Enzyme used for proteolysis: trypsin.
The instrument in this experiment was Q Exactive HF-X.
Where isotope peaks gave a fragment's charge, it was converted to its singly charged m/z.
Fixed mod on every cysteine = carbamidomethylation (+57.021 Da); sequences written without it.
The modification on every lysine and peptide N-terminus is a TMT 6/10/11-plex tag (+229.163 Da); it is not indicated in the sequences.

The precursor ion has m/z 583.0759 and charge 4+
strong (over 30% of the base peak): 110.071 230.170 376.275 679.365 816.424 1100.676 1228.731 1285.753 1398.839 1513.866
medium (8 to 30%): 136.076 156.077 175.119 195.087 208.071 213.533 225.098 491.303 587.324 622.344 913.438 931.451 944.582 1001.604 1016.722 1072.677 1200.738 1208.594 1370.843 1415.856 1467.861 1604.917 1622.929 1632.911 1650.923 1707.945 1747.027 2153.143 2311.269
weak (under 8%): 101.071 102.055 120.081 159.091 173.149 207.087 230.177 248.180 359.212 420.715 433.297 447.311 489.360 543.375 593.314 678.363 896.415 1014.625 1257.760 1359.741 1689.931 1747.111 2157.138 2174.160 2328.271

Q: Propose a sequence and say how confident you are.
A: ELDKGVQGLN(deam)HGMDK
Chance of being right: 99%

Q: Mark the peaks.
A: y1 (376.275), y2 (491.303), y3 (622.344), y4 (679.365), y5 (816.424), y6 (931.451), b1 (359.212), b3 (587.324), b4 (944.582), b5 (1001.604), b6 (1100.676), b7 (1228.731), b8 (1285.753), b9 (1398.839), b10 (1513.866), b11 (1650.923), b12 (1707.945), y6-H2O (913.438), b11-H2O (1632.911), b12-H2O (1689.931), a6 (1072.677), a7 (1200.738), a8 (1257.760), a9 (1370.843), a11 (1622.929), int. HG (195.087), imm Q (101.071), imm E (102.055), imm H (110.071), cleaved tag (230.170)

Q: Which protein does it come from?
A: Suprabasin (SBSN, Q6UWP8), residues 82 to 96.